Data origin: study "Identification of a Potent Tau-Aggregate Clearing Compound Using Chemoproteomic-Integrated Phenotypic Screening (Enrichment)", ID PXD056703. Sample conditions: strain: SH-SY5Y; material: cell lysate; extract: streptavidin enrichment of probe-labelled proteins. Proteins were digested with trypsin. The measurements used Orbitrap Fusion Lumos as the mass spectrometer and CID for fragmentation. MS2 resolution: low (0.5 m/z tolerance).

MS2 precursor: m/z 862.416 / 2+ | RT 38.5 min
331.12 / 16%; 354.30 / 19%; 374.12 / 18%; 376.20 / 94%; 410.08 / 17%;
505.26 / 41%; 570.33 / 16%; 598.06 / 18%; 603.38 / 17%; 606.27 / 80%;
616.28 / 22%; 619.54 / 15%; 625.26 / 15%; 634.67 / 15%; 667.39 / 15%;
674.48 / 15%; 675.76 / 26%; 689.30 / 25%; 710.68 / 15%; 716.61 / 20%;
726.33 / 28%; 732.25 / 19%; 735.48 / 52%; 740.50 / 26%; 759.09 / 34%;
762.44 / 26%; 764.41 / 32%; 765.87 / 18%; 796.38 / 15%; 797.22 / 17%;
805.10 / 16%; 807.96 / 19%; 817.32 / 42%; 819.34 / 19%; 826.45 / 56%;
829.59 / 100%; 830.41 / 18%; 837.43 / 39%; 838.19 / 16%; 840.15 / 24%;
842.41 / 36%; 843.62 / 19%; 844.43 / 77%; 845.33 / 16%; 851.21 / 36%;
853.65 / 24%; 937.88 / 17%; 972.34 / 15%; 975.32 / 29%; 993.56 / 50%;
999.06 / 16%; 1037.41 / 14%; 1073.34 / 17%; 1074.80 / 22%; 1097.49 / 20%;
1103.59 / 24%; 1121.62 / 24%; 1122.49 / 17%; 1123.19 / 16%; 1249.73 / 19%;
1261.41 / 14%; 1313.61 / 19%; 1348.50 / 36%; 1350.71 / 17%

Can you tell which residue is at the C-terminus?
K, that is, lysine.

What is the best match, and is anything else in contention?
LMETQQEEETEK[TMT6plex] 99%

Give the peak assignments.
374.12  b3
376.20  y1
505.26  y2
606.27  y3
625.26  y8^2+
675.76  y9^2+
735.48  y4
740.50  y10^2+
842.41  b7-18
853.65  parent-18^2+
972.34  b8-17
993.56  y6
1121.62  y7
1122.49  y7 isotope
1348.50  b11
1350.71  y9

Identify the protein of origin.
cGMP-inhibited 3',5'-cyclic phosphodiesterase 3B (PDE3B, Q13370), residues 616 to 627.

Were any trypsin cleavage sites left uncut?
No missed cleavages.

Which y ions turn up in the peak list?
y1, y2, y3, y4, y6, y7, y8, y9 and y10.